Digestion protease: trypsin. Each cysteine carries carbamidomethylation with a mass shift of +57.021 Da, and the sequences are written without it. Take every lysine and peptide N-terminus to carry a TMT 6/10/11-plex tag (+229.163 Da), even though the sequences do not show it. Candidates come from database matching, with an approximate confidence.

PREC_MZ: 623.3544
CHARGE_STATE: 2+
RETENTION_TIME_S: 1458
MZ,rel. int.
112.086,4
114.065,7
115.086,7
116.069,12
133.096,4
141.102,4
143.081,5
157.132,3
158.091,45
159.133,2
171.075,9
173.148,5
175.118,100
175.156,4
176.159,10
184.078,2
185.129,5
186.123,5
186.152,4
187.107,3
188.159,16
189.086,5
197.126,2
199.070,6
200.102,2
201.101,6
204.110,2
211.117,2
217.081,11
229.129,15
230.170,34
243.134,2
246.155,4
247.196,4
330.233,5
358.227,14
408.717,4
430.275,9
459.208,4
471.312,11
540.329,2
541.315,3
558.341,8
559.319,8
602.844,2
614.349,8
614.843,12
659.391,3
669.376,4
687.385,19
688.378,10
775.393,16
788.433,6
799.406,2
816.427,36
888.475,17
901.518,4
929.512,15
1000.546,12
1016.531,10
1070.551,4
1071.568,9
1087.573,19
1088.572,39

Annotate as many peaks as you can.
175.118 = y1, 246.155 = y2, 430.275 = y4, 559.319 = y5, 775.393 = y7, 888.475 = y8, 358.227 = b1, 471.312 = b2, 558.341 = b3, 687.385 = b4, 816.427 = b5, 929.512 = b6, 1000.546 = b7, 158.091 = y1-NH3, 229.129 = y2-NH3, 540.329 = b3-H2O, 541.315 = b3-NH3, 669.376 = b4-H2O, 799.406 = b5-NH3, 330.233 = a1, 659.391 = a4, 788.433 = a5, 901.518 = a6, 614.349 = p-H2O^2+, 614.843 = p-NH3^2+, 115.086 = internal AA-CO, 143.081 = internal AA, 157.132 = internal LA-CO, 185.129 = internal LA, 189.086 = internal SE-CO, 199.070 = internal SE-H2O, 217.081 = internal SE, 243.134 = internal EL, 459.208 = internal LSEE, 112.086 = R-NH3 immonium, 230.170 = cleaved tag

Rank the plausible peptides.
QLSEELAAR
How sure: 0.99

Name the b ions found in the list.
b1, b2, b3, b4, b5, b6 and b7.

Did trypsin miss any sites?
None present.

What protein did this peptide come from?
Dehydrogenase/reductase SDR family member 12 (HaLaN_21466, A0A699ZW21, Haematococcus lacustris), residues 56 to 64.